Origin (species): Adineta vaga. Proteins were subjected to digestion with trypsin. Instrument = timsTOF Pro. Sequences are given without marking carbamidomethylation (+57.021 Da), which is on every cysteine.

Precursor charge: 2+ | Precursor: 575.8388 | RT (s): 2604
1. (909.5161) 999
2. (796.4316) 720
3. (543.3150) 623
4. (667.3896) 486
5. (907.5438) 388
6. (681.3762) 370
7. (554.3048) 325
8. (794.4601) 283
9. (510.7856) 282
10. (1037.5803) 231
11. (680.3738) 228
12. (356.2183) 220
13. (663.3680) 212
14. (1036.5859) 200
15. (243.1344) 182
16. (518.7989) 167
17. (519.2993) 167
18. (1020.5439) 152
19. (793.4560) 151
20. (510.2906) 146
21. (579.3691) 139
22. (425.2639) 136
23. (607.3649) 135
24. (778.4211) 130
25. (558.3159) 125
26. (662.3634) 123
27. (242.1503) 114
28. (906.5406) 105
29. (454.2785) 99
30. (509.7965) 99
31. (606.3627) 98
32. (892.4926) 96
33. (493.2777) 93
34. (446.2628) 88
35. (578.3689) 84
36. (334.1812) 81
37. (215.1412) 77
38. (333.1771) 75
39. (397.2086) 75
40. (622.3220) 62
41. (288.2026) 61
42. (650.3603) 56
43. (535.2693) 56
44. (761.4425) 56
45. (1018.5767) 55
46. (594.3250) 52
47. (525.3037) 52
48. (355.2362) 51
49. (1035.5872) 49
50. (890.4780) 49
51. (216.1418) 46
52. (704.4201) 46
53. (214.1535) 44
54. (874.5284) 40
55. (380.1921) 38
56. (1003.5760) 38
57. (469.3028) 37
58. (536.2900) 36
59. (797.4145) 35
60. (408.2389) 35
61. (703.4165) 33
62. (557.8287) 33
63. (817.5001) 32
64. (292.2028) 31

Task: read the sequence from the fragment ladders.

The 2+ precursor ion, m/z 575.8388, has neutral mass 1149.663 Da.

For the y series, read from the C-terminus and start from water plus a proton (19.018):
y2 288.2026: +269.1848 = a gap, perhaps L/I + R
y3 425.2639: +137.0613 = H
y4 554.3048: +129.0409 = E
y5 667.3896: +113.0848 = L/I
y6 796.4316: +129.0420 = E
y7 909.5161: +113.0845 = L/I
y8 1037.5803: +128.0642 = Q
Delta (MH+ - last y): 113.09 = L/I

b ladder, starting at 1.007 for a proton, read from the N-terminus:
b2 242.1503: +241.1430 = a gap, perhaps L/I + Q
b3 355.2362: +113.0859 = L/I

Combined: LQLELEH[269.1848]. These steps give only the mass of each gap. L = Leu or Ile.

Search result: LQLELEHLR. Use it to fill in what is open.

269.1848 Da is LR, whose residues add up to 269.185.
The whole peptide comes to 1149.651 Da, against 1149.663 measured.

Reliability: 90%
Interpreted peaks: 214.15 a2, 242.15 b2, 288.20 y2, 355.24 b3, 380.19 LEH internal, 408.24 y3-NH3, 425.26 y3, 446.26 y7-H2O++, 493.28 LEHL internal, 510.29 y8-H2O++, 536.29 y4-H2O, 554.30 y4, 650.36 y5-NH3, 667.39 y5, 778.42 y6-H2O, 796.43 y6, 892.49 y7-NH3, 909.52 y7, 1020.54 y8-NH3, 1037.58 y8
Looks chimeric with: IELLHPLGEK/2 at m/z 574.84, with 243.13 b2, 333.18 y3, 356.22 b3, 469.30 b4, 543.32 y5, 606.36 b5, 680.37 y6, 703.42 b6, 793.46 y7, 906.54 y8, 1035.59 y9